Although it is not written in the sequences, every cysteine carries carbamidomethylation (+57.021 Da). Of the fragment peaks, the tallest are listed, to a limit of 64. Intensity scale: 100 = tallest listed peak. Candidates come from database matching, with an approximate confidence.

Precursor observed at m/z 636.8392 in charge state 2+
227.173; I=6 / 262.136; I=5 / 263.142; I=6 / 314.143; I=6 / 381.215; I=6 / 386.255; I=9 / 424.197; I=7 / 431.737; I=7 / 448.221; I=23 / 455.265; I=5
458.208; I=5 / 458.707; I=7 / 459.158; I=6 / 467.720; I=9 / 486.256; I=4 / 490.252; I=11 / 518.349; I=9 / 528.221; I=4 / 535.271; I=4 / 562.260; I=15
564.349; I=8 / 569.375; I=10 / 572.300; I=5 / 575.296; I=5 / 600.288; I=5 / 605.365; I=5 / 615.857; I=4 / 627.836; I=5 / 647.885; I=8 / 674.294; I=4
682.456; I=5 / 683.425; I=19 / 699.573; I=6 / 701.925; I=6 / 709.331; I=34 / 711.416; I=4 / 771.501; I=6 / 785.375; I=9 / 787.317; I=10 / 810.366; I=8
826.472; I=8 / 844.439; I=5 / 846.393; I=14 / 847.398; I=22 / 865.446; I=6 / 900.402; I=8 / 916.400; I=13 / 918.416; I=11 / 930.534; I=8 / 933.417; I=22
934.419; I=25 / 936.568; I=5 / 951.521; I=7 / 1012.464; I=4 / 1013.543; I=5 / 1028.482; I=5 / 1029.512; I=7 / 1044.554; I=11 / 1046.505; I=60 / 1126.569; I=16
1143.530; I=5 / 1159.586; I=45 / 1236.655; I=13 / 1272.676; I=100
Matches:
  ILLSHFNWDK	0.99
Precursor mass error: -1.9 ppm
Explained intensity: 58%
Bond coverage: 9 of 9
Precursor neutral mass: 1271.664 Da
Residues whose order the peaks leave open: none
Annotated peaks:
227.173; I=6 = b2 / 262.136; I=5 = y2 / 263.142; I=6 = unassigned / 314.143; I=6 = unassigned / 381.215; I=6 = unassigned / 386.255; I=9 = unassigned / 424.197; I=7 = unassigned / 431.737; I=7 = unassigned / 448.221; I=23 = y3 / 455.265; I=5 = unassigned
458.208; I=5 = y7-18^2+ / 458.707; I=7 = y7-17^2+ / 459.158; I=6 = unassigned / 467.720; I=9 = unassigned / 486.256; I=4 = unassigned / 490.252; I=11 = unassigned / 518.349; I=9 = unassigned / 528.221; I=4 = unassigned / 535.271; I=4 = unassigned / 562.260; I=15 = y4
564.349; I=8 = b5 / 569.375; I=10 = unassigned / 572.300; I=5 = unassigned / 575.296; I=5 = unassigned / 600.288; I=5 = unassigned / 605.365; I=5 = unassigned / 615.857; I=4 = unassigned / 627.836; I=5 = p-18^2+ / 647.885; I=8 = unassigned / 674.294; I=4 = unassigned
682.456; I=5 = unassigned / 683.425; I=19 = a6 / 699.573; I=6 = unassigned / 701.925; I=6 = unassigned / 709.331; I=34 = y5 / 711.416; I=4 = b6 / 771.501; I=6 = unassigned / 785.375; I=9 = unassigned / 787.317; I=10 = unassigned / 810.366; I=8 = unassigned
826.472; I=8 = unassigned / 844.439; I=5 = unassigned / 846.393; I=14 = y6 / 847.398; I=22 = unassigned / 865.446; I=6 = unassigned / 900.402; I=8 = unassigned / 916.400; I=13 = y7-17 / 918.416; I=11 = unassigned / 930.534; I=8 = unassigned / 933.417; I=22 = y7
934.419; I=25 = y7 M+1 / 936.568; I=5 = unassigned / 951.521; I=7 = unassigned / 1012.464; I=4 = unassigned / 1013.543; I=5 = unassigned / 1028.482; I=5 = y8-18 / 1029.512; I=7 = unassigned / 1044.554; I=11 = unassigned / 1046.505; I=60 = y8 / 1126.569; I=16 = b9
1143.530; I=5 = unassigned / 1159.586; I=45 = y9 / 1236.655; I=13 = unassigned / 1272.676; I=100 = p

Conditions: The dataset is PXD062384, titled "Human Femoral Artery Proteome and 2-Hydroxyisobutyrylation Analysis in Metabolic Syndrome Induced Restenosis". The sample under study is from Homo sapiens. Proteolytic enzyme: trypsin. Spectra from timsTOF Pro. These are deconvoluted peaks, so an ion of higher charge, the precursor included, can appear at its 1+ m/z.